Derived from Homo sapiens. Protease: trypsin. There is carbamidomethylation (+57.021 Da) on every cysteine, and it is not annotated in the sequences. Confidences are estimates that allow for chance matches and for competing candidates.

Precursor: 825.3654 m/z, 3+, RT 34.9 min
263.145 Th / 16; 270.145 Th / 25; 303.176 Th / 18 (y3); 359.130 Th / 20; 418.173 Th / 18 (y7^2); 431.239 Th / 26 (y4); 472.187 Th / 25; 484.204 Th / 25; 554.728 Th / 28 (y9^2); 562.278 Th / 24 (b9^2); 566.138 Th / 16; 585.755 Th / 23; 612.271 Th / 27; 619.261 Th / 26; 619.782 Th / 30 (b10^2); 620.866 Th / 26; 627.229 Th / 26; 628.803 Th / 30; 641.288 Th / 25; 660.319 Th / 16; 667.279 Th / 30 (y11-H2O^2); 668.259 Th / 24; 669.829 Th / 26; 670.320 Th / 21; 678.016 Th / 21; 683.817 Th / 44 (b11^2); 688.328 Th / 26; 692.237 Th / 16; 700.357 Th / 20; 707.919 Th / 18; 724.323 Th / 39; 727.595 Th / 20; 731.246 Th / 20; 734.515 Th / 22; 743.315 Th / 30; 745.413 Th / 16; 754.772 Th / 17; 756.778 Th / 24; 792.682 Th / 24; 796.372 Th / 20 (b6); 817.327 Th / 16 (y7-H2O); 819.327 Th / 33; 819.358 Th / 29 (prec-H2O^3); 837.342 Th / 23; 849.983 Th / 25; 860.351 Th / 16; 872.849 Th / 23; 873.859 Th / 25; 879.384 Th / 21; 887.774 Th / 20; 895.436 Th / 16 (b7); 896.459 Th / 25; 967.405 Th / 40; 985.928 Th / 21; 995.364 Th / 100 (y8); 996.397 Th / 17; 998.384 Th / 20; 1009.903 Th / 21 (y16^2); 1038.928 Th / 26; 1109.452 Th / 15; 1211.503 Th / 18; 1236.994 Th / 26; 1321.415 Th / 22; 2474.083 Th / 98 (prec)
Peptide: VEVKPY[Phospho]VLDDQLCDECQGAR (confident)
Modified residues: phosphorylation on Y6
Formula: C100H161N28O39PS2
Monoisotopic mass: 2473.0655 Da
Precursor error: +3.6 ppm
Share of listed intensity explained: 32%
Backbone bonds with an ion: 10 of 19
From protein: Cytoplasmic polyadenylation element-binding protein 4 (CPEB4, Q17RY0)
Order taken from the database: V1-K4, P5-Y6, L8-D9, D14-C16, G18-R20